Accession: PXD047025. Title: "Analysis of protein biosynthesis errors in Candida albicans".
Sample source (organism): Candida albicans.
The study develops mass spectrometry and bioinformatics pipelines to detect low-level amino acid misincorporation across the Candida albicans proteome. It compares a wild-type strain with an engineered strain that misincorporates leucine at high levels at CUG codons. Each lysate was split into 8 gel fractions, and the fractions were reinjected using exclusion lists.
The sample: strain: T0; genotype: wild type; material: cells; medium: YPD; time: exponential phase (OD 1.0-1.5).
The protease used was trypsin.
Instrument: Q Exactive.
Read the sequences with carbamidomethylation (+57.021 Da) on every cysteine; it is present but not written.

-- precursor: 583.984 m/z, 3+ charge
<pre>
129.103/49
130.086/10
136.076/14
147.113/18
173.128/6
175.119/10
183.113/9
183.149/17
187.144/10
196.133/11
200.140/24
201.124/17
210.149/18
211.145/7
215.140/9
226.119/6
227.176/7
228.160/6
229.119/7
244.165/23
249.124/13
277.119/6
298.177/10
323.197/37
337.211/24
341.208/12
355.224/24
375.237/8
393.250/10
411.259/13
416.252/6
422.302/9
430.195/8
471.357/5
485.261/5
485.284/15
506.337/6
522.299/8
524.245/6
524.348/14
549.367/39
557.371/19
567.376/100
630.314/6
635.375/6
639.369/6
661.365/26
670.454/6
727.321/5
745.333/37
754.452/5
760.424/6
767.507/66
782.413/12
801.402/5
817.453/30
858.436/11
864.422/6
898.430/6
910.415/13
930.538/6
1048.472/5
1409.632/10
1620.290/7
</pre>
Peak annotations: 175.119 [y1 +R] | 661.365 [y6] | 760.424 [y7 +V] | 817.453 [y8 +G] | 930.538 [y9 +L] | 277.119 [b2 +FE] | 249.124 [a2]
Potential peptides:
1) FEESLITLGVSQGTIR: fairly confident
Mods: none
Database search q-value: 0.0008
Protein match: Protein transport protein BOS1 (CAALFM_C102510WA, Q5AIB3)
Species: Candida albicans
Order not shown by the fragments: F1-E2, E3-T7, S11-I15